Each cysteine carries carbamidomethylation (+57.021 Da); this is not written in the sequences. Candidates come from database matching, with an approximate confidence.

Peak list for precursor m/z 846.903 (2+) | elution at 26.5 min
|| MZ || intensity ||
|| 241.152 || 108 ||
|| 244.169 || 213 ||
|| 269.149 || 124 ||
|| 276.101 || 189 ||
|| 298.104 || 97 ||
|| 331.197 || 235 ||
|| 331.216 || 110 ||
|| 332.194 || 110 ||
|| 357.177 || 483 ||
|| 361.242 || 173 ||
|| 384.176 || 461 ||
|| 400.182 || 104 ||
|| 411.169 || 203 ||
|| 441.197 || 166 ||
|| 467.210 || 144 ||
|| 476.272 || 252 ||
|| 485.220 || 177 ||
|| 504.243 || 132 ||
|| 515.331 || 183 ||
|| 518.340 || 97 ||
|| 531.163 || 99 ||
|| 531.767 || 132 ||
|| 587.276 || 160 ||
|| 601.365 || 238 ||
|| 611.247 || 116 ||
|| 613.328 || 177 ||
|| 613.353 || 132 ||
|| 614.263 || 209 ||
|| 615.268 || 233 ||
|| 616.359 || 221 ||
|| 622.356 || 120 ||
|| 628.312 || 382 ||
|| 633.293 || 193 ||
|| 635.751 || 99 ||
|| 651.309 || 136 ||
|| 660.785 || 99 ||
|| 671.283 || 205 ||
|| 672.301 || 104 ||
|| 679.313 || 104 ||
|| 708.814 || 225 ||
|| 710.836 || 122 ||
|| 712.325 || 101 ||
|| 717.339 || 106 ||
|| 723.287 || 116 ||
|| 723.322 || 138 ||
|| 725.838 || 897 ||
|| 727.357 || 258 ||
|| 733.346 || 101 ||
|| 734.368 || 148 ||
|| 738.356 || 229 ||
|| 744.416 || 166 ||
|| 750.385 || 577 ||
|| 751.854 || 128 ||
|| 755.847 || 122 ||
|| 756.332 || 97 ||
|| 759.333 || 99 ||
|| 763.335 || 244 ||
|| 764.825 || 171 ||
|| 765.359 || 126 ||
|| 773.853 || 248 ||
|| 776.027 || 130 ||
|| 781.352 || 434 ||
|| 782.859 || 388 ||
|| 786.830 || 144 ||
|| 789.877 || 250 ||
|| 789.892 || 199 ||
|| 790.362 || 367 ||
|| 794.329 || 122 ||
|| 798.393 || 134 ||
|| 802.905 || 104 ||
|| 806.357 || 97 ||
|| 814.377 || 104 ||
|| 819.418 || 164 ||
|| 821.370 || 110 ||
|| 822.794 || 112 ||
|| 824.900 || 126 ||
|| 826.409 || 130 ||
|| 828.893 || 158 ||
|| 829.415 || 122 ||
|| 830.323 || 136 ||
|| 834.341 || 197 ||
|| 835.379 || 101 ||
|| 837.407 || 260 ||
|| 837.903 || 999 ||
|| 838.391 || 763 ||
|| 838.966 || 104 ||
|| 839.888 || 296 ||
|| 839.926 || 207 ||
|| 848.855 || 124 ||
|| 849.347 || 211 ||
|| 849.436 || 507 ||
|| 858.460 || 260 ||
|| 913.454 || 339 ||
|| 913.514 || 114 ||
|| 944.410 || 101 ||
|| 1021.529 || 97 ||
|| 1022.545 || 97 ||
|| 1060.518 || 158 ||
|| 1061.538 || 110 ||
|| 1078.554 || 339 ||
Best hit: LENFEFYHHDITK (confidence 99%)
Cleavages seen: 12 of 12
Residues the ladder does not order: none
Interpreted peaks: y_3 361.242; y_4 476.272; y_5 613.328; y_6 750.385; y_7 913.454; y_8 1060.518; y_11^2 725.838; y_12^2 790.362; b_3 357.177; b_4 504.243; b_5 633.293; b_11^2 723.322; b_12^2 773.853; y_11-NH3^2 717.339; y_12-H2O^2 781.352; b_5-H2O 615.268; b_6-NH3 763.335; parent-H2O^2 837.903; parent-NH3^2 838.391

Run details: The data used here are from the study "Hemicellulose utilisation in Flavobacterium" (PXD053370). The biological source of the sample is Flavobacterium sp. F52. Enzyme used for proteolysis: trypsin. The instrument used was Orbitrap Fusion.